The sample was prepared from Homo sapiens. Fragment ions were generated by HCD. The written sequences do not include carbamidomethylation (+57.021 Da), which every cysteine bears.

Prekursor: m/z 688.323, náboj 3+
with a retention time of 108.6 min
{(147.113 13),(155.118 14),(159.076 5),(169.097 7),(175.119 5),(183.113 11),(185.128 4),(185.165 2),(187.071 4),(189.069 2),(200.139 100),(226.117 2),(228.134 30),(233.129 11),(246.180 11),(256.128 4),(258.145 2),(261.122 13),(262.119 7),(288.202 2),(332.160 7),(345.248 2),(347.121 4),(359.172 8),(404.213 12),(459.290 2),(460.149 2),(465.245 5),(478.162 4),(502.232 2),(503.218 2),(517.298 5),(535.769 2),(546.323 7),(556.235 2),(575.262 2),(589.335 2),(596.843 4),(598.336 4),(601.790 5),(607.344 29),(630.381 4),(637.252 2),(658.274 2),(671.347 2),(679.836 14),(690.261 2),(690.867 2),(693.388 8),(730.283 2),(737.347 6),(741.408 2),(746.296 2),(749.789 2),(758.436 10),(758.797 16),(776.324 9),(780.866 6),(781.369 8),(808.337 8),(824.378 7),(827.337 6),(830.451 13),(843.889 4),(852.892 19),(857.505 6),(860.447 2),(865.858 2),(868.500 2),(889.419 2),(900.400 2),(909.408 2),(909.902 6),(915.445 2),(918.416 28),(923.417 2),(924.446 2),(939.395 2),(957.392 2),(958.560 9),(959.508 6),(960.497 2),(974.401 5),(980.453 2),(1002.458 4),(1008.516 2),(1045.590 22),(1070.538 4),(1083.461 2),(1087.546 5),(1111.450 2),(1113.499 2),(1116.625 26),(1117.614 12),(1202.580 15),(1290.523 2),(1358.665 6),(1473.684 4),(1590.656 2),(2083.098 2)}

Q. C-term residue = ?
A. K = lysine.

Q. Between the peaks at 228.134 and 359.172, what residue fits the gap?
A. A difference of 131.038 is observed; it matches methionine (M), residue mass 131.040.

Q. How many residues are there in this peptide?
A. 19 residues long.

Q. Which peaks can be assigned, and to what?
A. {"147.113": "y1", "246.180": "y2", "345.248": "y3", "459.290": "y4", "546.323": "y5", "693.388": "y6", "830.451": "y7", "959.508": "y8", "1087.546": "y9", "1202.580": "y10", "601.790": "y10++", "1358.665": "y12", "679.836": "y12++", "1473.684": "y13", "737.347": "y13++", "780.866": "y14++", "824.378": "y15++", "852.892": "y16++", "918.416": "y17++", "228.134": "b2", "359.172": "b3", "1070.538": "y9-NH3", "535.769": "y9-NH3++", "843.889": "y16-H2O++", "909.902": "y17-NH3++", "200.139": "a2", "189.069": "internal MG", "347.121": "internal GSSN[Deamidated]", "781.369": "y14++ iso1"}

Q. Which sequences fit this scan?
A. NIMGSSN[Deamidated]GVDQEHFSNVVK [99%]

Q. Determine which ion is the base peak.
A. The ion at m/z 200.139 is a2, corresponding to the first 2 residues (NI), charge 1+, minus CO.